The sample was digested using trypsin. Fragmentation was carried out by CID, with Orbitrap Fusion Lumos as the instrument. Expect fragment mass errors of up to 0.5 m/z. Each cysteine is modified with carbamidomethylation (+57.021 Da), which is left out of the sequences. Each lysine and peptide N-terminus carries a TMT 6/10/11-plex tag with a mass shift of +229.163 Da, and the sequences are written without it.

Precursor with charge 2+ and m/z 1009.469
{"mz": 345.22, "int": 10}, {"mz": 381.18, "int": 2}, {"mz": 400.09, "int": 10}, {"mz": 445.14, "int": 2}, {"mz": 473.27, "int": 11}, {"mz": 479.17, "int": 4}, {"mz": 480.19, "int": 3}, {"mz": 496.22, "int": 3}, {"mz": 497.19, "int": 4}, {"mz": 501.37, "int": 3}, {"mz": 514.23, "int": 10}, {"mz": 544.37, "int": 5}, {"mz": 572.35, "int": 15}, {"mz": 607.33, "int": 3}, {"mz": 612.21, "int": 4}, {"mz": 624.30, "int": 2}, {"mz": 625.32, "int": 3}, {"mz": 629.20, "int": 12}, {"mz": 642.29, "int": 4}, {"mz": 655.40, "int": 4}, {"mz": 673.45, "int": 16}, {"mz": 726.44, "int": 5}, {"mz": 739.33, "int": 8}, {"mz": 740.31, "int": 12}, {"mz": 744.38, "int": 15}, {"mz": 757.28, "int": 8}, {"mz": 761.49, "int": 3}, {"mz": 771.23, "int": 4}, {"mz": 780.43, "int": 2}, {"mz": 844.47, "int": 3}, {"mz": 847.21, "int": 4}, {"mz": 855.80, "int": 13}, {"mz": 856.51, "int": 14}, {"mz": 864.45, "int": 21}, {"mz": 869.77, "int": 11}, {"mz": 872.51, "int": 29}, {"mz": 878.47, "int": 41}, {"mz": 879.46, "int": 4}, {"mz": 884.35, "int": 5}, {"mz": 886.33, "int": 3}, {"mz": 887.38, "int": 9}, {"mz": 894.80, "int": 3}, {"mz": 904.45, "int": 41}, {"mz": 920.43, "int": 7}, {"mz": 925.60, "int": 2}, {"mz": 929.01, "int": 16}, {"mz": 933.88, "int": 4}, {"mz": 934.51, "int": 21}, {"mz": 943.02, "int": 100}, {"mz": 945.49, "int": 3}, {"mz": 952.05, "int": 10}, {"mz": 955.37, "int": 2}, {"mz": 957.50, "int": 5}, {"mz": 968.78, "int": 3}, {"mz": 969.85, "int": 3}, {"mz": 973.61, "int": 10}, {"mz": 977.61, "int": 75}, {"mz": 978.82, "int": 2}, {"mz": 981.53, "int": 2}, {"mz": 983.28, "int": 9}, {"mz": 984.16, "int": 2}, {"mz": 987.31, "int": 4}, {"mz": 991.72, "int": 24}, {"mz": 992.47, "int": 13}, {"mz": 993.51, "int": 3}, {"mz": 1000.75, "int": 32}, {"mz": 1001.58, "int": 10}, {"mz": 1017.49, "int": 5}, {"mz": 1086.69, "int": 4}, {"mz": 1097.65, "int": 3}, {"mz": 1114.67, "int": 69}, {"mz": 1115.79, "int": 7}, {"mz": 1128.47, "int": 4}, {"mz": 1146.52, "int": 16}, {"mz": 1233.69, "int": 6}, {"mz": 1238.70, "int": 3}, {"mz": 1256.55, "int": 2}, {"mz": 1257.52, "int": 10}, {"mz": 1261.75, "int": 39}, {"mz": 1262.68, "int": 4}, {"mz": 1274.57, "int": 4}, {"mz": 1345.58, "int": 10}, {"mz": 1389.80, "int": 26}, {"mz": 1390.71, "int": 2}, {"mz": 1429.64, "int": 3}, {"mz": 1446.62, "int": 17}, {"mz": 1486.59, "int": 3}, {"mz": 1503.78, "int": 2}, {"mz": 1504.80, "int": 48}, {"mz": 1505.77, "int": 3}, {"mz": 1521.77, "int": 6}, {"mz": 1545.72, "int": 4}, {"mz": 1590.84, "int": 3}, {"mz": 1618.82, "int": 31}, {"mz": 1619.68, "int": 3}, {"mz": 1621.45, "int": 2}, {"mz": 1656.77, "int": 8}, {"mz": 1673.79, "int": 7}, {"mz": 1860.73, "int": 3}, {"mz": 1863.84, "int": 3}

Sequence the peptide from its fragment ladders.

The precursor at m/z 1009.469, charge 2+, has a neutral mass of 2016.923 Da.

Take water plus a proton (19.018) as the start and read the y series from the C-terminus:
y? 400.09: +381.07 = residues not identified by this step
y? 514.23: +114.14 = N
y? 629.20: +114.97 = D
y? 757.28: +128.08 = Q
y? 904.45: +147.17 = F
y? 1017.49: +113.04 = L/I
y? 1146.52: +129.03 = E
y? 1274.57: +128.05 = Q
y? 1345.58: +71.01 = A
y? 1446.62: +101.04 = T
y? 1545.72: +99.10 = V
y? 1673.79: +128.07 = Q
Spacing between the final y ion and MH+: 344.14 = D with the terminal +229.16

With a proton (1.007) as the starting point, the b ladder from the N-terminus reads:
b1 345.22: +344.21 = D with the terminal +229.16
b2 473.27: +128.05 = Q
b3 572.35: +99.08 = V
b4 673.45: +101.10 = T
b5 744.38: +70.93 = A
b6 872.51: +128.13 = Q
b8 1114.67: +242.16 = maybe E + L/I, or N + Q; order not shown
b9 1261.75: +147.08 = F
b10 1389.80: +128.05 = Q
b11 1504.80: +115.00 = D
b12 1618.82: +114.02 = N
Step from the final b ion to the whole peptide (MH+ - H2O): 381.10 = residues not identified by this step

From these steps alone: DQVTAQELFQDN[gap 381.07]. Mass does not tell L from I, so L stands for either.

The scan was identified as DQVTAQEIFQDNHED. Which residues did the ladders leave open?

- HED: calculated 381.128, observed 381.07
The whole peptide comes to 2016.923 Da, against 2016.923 measured.

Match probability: 99%
Ion assignments: {"b1": 345.22, "y3": 400.09, "b2": 473.27, "y4-H2O": 496.22, "y4-NH3": 497.19, "y4": 514.23, "a3": 544.37, "b3": 572.35, "y5-NH3": 612.21, "y5": 629.20, "b4-H2O": 655.40, "b4": 673.45, "b5-H2O": 726.44, "y6-H2O": 739.33, "y6-NH3": 740.31, "b5": 744.38, "y6": 757.28, "a6": 844.47, "b6": 872.51, "b13++": 878.47, "y7-H2O": 886.33, "y7-NH3": 887.38, "y7": 904.45, "b14++": 943.02, "a7": 973.61, "p-H2O++": 1000.75, "y8": 1017.49, "a8": 1086.69, "b8-NH3": 1097.65, "b8": 1114.67, "b8 M+1": 1115.79, "y9-H2O": 1128.47, "y9": 1146.52, "a9": 1233.69, "y10-H2O": 1256.55, "y10-NH3": 1257.52, "b9": 1261.75, "b9 M+1": 1262.68, "y10": 1274.57, "y11": 1345.58, "b10": 1389.80, "b10 M+1": 1390.71, "y12-NH3": 1429.64, "y12": 1446.62, "b11": 1504.80, "b11 M+1": 1505.77, "y13": 1545.72, "a12": 1590.84, "b12": 1618.82, "b12 M+1": 1619.68, "y14-NH3": 1656.77, "y14": 1673.79}